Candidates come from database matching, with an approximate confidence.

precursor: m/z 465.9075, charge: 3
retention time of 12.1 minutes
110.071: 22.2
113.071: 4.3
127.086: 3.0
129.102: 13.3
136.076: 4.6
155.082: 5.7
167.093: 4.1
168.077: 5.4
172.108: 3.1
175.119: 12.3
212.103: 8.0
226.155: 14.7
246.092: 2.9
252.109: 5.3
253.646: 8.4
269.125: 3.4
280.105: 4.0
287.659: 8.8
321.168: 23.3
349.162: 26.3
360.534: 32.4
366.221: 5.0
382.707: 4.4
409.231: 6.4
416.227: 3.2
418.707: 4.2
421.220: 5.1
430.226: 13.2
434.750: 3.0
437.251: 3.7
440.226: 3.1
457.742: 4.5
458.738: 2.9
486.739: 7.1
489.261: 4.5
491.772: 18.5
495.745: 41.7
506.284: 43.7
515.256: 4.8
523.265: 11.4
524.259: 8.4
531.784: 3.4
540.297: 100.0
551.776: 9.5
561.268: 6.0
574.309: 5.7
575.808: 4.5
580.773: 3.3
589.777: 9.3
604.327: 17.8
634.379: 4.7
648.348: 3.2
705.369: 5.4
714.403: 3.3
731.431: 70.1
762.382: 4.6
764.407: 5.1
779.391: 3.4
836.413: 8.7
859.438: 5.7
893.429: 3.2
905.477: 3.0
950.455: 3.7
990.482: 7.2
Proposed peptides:
1. GMGAPGGHPKPPHR: firm
Modified residues: none; Chemical formula: C60H94N22O15S; Theoretical neutral mass: 1394.6990 Da; Explained intensity: 56%; Backbone bonds with an ion: 10 of 13; Protein's organism: Mus musculus; Neutral mass: 1394.701 Da; Order taken from the database: G1-M2, P12-H13
Peak assignments:
  110.07 imm. H
  127.09 internal-PG-CO
  155.08 internal-PG
  175.12 y1
  212.10 internal-PGG
  226.16 internal-PK
  246.09 b3
  252.11 internal-GGH
  253.65 y4²⁺
  349.16 internal-PGGH
  366.22 y6²⁺
  409.23 y3
  434.75 y7²⁺
  489.26 y4-NH3
  491.77 y9²⁺
  506.28 y4
  531.78 y10-NH3²⁺
  540.30 y10²⁺
  574.31 internal-PGGHPK
  604.33 y12²⁺
  634.38 y5
  714.40 y6-NH3
  731.43 y6

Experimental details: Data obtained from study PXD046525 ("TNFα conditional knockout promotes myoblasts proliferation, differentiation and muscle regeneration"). Sample from Mus musculus. Conditions of this sample: material: primary myoblasts; genotype: floxed control (Tnf flox); time: 2 days differentiation; extract: nuclear protein fraction. Protease for the digest: trypsin. How were the spectra acquired? On Orbitrap Exploris 480, using HCD.